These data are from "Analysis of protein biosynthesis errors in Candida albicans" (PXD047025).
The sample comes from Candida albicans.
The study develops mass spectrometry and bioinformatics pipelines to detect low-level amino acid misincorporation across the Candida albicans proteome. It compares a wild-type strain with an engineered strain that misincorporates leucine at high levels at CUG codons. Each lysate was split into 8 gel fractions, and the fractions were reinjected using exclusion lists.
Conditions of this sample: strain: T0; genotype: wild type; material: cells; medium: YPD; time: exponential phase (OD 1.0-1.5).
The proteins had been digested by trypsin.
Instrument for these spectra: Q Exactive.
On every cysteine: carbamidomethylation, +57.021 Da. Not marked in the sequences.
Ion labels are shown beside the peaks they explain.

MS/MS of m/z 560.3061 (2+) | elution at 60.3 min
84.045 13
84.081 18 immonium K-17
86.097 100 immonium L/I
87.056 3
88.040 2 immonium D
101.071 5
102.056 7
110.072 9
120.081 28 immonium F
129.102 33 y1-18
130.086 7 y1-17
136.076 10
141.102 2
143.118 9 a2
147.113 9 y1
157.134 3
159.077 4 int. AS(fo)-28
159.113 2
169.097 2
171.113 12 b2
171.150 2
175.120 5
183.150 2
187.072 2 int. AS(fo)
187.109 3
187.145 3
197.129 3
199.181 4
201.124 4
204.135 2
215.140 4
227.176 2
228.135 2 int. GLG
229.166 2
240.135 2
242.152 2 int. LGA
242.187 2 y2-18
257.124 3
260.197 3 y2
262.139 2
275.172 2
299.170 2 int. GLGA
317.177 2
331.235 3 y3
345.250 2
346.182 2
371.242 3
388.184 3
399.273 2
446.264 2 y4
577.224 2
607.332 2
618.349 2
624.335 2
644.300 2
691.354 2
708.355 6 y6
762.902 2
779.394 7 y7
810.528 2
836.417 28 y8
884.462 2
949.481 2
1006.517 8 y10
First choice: LGLGAS(fo)FDALK (highly likely)
Theoretical neutral mass: 1118.5972 Da | Precursor mass error: +0.4 ppm | Share of listed intensity explained: 68% | Cleavages seen: 9 of 10 | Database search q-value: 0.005 | Protein's organism: Candida albicans